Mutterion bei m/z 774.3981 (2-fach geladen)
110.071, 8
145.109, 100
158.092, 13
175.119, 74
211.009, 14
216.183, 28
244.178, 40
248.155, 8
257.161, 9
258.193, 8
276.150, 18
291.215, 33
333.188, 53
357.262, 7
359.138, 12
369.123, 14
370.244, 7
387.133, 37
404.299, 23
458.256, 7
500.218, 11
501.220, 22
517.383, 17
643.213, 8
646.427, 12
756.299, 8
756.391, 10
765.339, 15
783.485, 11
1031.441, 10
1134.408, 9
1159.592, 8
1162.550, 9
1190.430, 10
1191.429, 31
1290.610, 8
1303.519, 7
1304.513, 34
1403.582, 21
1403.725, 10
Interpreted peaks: 175.119: y(1); 1162.550: y(9); 1290.610: y(10); 258.193: b(1); 158.092: y(1)-17; 145.109: intact tag
Possible identities: {"[iTRAQ4plex]-LQTENC[Carbamidomethyl]ELLQR": 0.90}
Modifications: an iTRAQ 4-plex tag on the N-terminus and carbamidomethylation on C6
Theoretical neutral mass: 1546.7895 Da
Mass error: -5.1 ppm
Intensity explained: 27%
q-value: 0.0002
Taxon: Mus musculus
Precursor neutral mass: 1546.782 Da

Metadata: Species sampled: Mus musculus. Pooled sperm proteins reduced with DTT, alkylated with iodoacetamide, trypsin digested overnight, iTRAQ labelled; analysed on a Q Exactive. Sample details: material: sperm; itraq mix: Cmtm4 knockout and wild type. The digesting enzyme was trypsin. MS/MS acquired on Q Exactive.